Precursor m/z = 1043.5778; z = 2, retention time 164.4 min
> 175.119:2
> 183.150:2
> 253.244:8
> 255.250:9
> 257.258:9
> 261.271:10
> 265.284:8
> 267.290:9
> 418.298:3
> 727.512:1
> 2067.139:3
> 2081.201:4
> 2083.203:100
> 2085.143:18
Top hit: [TMTpro]-SNDPVAVAFADMLK[TMTpro] (weak)
Measured neutral mass: 2085.141 Da
Identified fragments: -

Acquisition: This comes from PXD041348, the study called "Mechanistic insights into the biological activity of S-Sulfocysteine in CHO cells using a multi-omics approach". The material is from Cricetulus griseus. Conditions of this sample: run type: fraction series; strain: CHO-K1 GS; material: cells; extract: tryptic peptides, high pH reversed-phase fraction; fraction: fraction 3. Digestion: trypsin. MS/MS acquired on timsTOF Pro.